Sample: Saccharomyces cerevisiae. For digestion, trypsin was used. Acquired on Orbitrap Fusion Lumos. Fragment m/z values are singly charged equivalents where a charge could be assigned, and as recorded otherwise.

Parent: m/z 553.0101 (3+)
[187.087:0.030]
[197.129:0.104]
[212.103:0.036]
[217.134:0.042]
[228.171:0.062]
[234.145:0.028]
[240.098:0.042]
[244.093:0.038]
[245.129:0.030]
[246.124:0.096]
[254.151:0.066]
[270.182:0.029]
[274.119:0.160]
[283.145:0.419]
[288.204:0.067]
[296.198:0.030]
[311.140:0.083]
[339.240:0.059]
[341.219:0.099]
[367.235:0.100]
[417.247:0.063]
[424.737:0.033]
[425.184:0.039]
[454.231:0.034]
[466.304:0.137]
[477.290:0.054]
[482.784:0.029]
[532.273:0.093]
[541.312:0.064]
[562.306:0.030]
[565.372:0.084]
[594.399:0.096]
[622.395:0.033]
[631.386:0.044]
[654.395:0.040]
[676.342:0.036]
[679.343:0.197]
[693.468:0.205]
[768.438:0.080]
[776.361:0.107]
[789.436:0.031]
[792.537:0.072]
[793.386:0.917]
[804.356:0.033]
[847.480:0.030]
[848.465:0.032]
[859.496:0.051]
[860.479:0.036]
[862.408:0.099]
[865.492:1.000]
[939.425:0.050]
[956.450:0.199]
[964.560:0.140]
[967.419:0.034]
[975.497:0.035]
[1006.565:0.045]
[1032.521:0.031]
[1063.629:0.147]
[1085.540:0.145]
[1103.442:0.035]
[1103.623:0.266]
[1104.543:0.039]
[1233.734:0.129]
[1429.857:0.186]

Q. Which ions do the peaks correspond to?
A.
  228.17 b2
  234.15 y2
  254.15 internal PVG
  270.18 internal VGI
  296.20 internal VVP
  367.24 internal PVGI
  424.74 y8-NH3^2
  466.30 internal PVGIV
  477.29 y14^3
  482.78 y9^2
  541.31 y5
  565.37 internal PVGIVV
  594.40 b6
  654.40 y6
  693.47 b7
  768.44 y7
  792.54 b8
  847.48 y8-H2O
  848.47 y8-NH3
  865.49 y8
  964.56 y9
  1063.63 y10
  1233.73 y12
  1429.86 y14

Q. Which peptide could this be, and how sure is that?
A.
- VKPVGIVVPNLGHLSK (prob. 0.99)